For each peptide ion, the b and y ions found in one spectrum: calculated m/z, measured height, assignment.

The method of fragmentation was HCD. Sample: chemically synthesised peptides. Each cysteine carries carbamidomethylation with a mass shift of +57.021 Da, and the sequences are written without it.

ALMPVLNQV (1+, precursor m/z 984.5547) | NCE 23
[316.17, 2%] = b3
[360.19, 5%] = y3
[413.22, 3%] = b4
[473.27, 13%] = y4
[512.29, 14%] = b5
[625.37, 30%] = b6
[669.39, 100%] = y6
[739.42, 17%] = b7
[800.43, 24%] = y7
[867.48, 28%] = b8

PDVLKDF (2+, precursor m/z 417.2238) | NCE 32
[166.09, 44%] = y1
[213.09, 100%] = b2
[281.11, 14%] = y2
[312.16, 58%] = b3
[334.68, 16%] = b6²⁺
[409.21, 65%] = y3
[425.24, 11%] = b4
[522.29, 26%] = y4
[621.36, 12%] = y5
[736.39, 25%] = y6

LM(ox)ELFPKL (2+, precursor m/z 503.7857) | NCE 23
[132.10, 5%] = y1
[260.20, 13%] = y2
[261.13, 54%] = b2
[357.25, 79%] = y3
[390.17, 28%] = b3
[438.24, 15%] = b7²⁺
[447.24, 36%] = y7²⁺
[503.25, 33%] = b4
[617.40, 18%] = y5
[650.32, 41%] = b5
[746.44, 100%] = y6
[875.47, 3%] = b7
[893.48, 28%] = y7

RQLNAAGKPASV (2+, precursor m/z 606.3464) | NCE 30
[205.12, 9%] = y2
[276.16, 3%] = y3
[285.17, 1%] = b2
[356.20, 1%] = b7²⁺
[373.21, 73%] = y4
[398.25, 2%] = b3
[468.77, 15%] = b9²⁺
[501.30, 4%] = y5
[504.29, 29%] = b10²⁺
[512.29, 6%] = b4
[547.81, 15%] = b11²⁺
[558.32, 3%] = y6
[583.33, 12%] = b5
[629.36, 1%] = y7
[654.37, 18%] = b6
[711.39, 15%] = b7
[839.48, 100%] = b8
[927.53, 1%] = y10
[1007.57, 2%] = b10

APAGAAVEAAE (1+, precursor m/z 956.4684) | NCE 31
[169.10, 7%] = b2
[219.10, 5%] = y2
[240.13, 7%] = b3
[297.16, 54%] = b4
[368.19, 100%] = b5
[439.23, 87%] = b6
[538.30, 57%] = b7
[667.34, 65%] = b8
[738.38, 42%] = b9
[809.42, 14%] = b10

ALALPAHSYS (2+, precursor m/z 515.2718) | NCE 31
[106.05, 5%] = y1
[185.13, 83%] = b2
[256.17, 89%] = b3
[331.15, 12%] = y6²⁺
[369.25, 5%] = b4
[387.69, 3%] = y7²⁺
[493.20, 23%] = y4
[564.24, 4%] = y5
[661.29, 100%] = y6
[774.38, 21%] = y7
[845.42, 35%] = y8

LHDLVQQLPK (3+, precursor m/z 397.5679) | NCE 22
[147.11, 5%] = y1
[243.16, 1%] = y4²⁺
[244.17, 46%] = y2
[251.15, 8%] = b2
[289.67, 7%] = b5²⁺
[307.19, 7%] = y5²⁺
[353.70, 9%] = b6²⁺
[356.72, 1%] = y6²⁺
[357.25, 18%] = y3
[366.18, 23%] = b3
[417.73, 5%] = b7²⁺
[479.26, 100%] = b4
[485.31, 38%] = y4
[578.33, 50%] = b5
[613.37, 45%] = y5
[706.39, 8%] = b6
[834.45, 6%] = b7

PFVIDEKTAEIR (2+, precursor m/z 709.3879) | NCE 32
[175.12, 19%] = y1
[245.13, 100%] = b2
[288.20, 31%] = y2
[344.20, 60%] = b3
[417.25, 2%] = y3
[423.74, 2%] = y7²⁺
[457.28, 5%] = b4
[481.25, 5%] = y8²⁺
[488.28, 7%] = y4
[537.79, 12%] = y9²⁺
[572.31, 8%] = b5
[587.33, 25%] = y10²⁺
[589.33, 19%] = y5
[660.86, 18%] = y11²⁺
[717.43, 18%] = y6
[829.45, 4%] = b7
[846.47, 26%] = y7
[961.49, 47%] = y8
[1074.58, 47%] = y9
[1130.57, 4%] = b10
[1173.65, 25%] = y10
[1320.72, 6%] = y11

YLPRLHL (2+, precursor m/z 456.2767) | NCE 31
[132.10, 1%] = y1
[269.16, 5%] = y2
[277.15, 4%] = b2
[318.20, 18%] = y5²⁺
[374.75, 4%] = y6²⁺
[382.24, 2%] = y3
[390.73, 2%] = b6²⁺
[530.31, 2%] = b4
[538.35, 2%] = y4
[635.40, 100%] = y5
[643.39, 2%] = b5
[748.48, 6%] = y6
[780.45, 3%] = b6